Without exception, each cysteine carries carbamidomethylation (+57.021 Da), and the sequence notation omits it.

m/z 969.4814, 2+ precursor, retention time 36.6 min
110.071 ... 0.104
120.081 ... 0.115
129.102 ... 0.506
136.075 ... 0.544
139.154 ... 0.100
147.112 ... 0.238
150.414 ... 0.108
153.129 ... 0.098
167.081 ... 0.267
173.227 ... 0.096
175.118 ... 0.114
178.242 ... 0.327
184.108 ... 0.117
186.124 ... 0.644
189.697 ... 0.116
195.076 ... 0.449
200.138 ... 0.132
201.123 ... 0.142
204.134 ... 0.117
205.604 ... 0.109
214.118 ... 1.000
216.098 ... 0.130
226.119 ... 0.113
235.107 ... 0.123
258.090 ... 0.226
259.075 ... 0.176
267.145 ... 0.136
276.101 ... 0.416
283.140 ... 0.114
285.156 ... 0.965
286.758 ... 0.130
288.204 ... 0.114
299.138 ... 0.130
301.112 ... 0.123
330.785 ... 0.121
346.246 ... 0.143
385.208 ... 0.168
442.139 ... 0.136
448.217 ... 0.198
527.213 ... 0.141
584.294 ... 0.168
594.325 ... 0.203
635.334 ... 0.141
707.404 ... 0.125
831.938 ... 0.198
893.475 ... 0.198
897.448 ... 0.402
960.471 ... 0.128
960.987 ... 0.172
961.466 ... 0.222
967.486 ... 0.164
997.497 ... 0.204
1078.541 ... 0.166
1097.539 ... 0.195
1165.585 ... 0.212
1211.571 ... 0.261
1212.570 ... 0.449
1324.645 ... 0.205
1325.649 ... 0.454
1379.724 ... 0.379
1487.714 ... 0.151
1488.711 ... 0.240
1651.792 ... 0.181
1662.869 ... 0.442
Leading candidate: QM(ox)PSVTLNSAGEIFKDGK 90%
Mods: oxidation on M2; Chemical formula: C83H136N22O29S; Mass error: -4.2 ppm; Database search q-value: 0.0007; Precursor neutral mass: 1936.948 Da
Assigned peaks:
110.071 ... 0.104 (unassigned)
120.081 ... 0.115 (imm(F))
129.102 ... 0.506 (y1-H2O)
136.075 ... 0.544 (unassigned)
139.154 ... 0.100 (unassigned)
147.112 ... 0.238 (y1)
150.414 ... 0.108 (unassigned)
153.129 ... 0.098 (unassigned)
167.081 ... 0.267 (unassigned)
173.227 ... 0.096 (unassigned)
175.118 ... 0.114 (unassigned)
178.242 ... 0.327 (unassigned)
184.108 ... 0.117 (unassigned)
186.124 ... 0.644 (y2-H2O)
189.697 ... 0.116 (unassigned)
195.076 ... 0.449 (unassigned)
200.138 ... 0.132 (unassigned)
201.123 ... 0.142 (unassigned)
204.134 ... 0.117 (y2)
205.604 ... 0.109 (unassigned)
214.118 ... 1.000 (unassigned)
216.098 ... 0.130 (internal SAG)
226.119 ... 0.113 (unassigned)
235.107 ... 0.123 (unassigned)
258.090 ... 0.226 (b2-H2O)
259.075 ... 0.176 (b2-NH3)
267.145 ... 0.136 (unassigned)
276.101 ... 0.416 (b2)
283.140 ... 0.114 (unassigned)
285.156 ... 0.965 (unassigned)
286.758 ... 0.130 (unassigned)
288.204 ... 0.114 (unassigned)
299.138 ... 0.130 (unassigned)
301.112 ... 0.123 (unassigned)
330.785 ... 0.121 (unassigned)
346.246 ... 0.143 (unassigned)
385.208 ... 0.168 (internal PSVT)
442.139 ... 0.136 (unassigned)
448.217 ... 0.198 (internal FKDG)
527.213 ... 0.141 (unassigned)
584.294 ... 0.168 (unassigned)
594.325 ... 0.203 (y5)
635.334 ... 0.141 (unassigned)
707.404 ... 0.125 (y6)
831.938 ... 0.198 (y16^2)
893.475 ... 0.198 (y8)
897.448 ... 0.402 (unassigned)
960.471 ... 0.128 (prec-H2O^2)
960.987 ... 0.172 (unassigned)
961.466 ... 0.222 (unassigned)
967.486 ... 0.164 (unassigned)
997.497 ... 0.204 (unassigned)
1078.541 ... 0.166 (unassigned)
1097.539 ... 0.195 (unassigned)
1165.585 ... 0.212 (y11)
1211.571 ... 0.261 (unassigned)
1212.570 ... 0.449 (unassigned)
1324.645 ... 0.205 (unassigned)
1325.649 ... 0.454 (unassigned)
1379.724 ... 0.379 (y13)
1487.714 ... 0.151 (unassigned)
1488.711 ... 0.240 (unassigned)
1651.792 ... 0.181 (unassigned)
1662.869 ... 0.442 (y16)

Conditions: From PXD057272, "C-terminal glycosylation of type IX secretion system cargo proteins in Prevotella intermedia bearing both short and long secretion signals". organism=Prevotella intermedia ATCC 25611 = DSM 20706. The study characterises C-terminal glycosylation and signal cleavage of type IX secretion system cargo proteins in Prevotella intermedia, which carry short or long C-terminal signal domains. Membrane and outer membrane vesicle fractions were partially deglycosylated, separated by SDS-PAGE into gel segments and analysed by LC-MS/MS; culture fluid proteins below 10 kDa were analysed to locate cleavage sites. Sample details: strain: ATCC 25611; medium: brain-heart infusion and tryptic soy broth with hemin, vitamin K and cysteine; time: 24 h growth. Digestion of the proteins employed trypsin. What were the spectra measured on? Orbitrap Fusion Lumos.